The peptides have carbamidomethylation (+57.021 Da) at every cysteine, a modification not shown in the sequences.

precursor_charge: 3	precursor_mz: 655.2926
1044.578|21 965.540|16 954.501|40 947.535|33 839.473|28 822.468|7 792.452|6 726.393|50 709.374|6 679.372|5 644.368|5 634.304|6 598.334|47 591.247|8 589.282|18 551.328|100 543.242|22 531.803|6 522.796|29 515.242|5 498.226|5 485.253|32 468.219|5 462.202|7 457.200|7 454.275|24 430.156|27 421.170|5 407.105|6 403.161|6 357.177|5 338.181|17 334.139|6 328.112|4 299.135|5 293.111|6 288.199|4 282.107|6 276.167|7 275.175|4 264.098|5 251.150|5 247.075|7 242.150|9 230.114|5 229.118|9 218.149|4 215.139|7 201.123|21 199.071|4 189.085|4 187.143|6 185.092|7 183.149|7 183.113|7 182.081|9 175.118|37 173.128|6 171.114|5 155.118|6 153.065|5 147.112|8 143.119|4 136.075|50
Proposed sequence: (ac)-QQYEQCMDLQLFYR
ID confidence: 90%
Molecular formula: C86H126N22O27S2; Precursor mass error: -2.3 ppm; Share of listed intensity explained: 41%; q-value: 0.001; Protein: Spectrin alpha chain, non-erythrocytic 1 (Sptan1, P16546); Location: 461-474; Organism: Mus musculus; Residues whose order the peaks leave open: Q1-Q2, Q5-M7
Assignments:
imm. Y 136.075
y5 726.393
y4 598.334
y7 954.501
y1 175.118
y3 485.253
y6 839.473
y2 338.181
b4 591.247
b3 462.202
internal-CMD 407.105
y5-NH3 709.374
b2-NH3 282.107
internal-QYE-H2O 403.161
internal-QYE 421.170
b2 299.135
internal-DLQ 357.177
y3-NH3 468.219

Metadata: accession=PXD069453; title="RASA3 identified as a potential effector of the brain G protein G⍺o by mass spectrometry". Sample source (organism): Mus musculus. Experimental condition: material: whole brain lysate immunoprecipitate; treatment: anti-Gαo IP, GTPγS; dose: 100 µM nucleotide; extract: gel plug in-gel tryptic digest. The digest was prepared with trypsin. These spectra were measured on Q Exactive Plus.